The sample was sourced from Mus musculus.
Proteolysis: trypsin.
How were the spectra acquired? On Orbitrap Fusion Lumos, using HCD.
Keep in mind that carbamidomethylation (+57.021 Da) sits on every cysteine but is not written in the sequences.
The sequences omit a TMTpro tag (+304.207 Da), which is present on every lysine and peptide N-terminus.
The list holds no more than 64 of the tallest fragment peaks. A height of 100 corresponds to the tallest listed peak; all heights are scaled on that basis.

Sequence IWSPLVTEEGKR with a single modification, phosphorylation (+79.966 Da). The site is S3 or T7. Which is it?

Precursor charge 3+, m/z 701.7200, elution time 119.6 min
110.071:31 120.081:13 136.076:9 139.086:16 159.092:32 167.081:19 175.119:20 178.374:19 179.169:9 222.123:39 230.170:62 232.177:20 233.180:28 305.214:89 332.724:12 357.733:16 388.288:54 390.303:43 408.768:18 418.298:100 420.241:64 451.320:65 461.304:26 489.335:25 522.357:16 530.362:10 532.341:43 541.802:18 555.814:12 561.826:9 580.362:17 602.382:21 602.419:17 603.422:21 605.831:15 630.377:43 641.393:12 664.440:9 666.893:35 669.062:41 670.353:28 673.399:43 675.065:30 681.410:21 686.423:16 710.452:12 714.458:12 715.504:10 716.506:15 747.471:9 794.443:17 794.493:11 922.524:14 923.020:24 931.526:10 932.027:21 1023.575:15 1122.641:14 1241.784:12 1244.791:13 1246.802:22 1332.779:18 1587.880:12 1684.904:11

The residue carrying it is S3: IWS(ph)PLVTEEGKR. Supporting ion data: y9++ at 666.893, y6 at 1023.575 and y9 at 1332.779. Fit: S3, not T7.

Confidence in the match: secure, 99%
Fragment assignments: 159.092 (imm(W)); 175.119 (y1); 305.214 (tag ion); 332.724 (y3++); 390.303 (a1); 418.298 (b1); 561.826 (y7++); 664.440 (y3); 666.893 (y9++); 669.062 (p-H3PO4+++); 673.399 (b3-H3PO4); 794.443 (y11-H3PO4++); 922.524 (y5); 1023.575 (y6); 1122.641 (y7); 1332.779 (y9); 1587.880 (y11-H3PO4)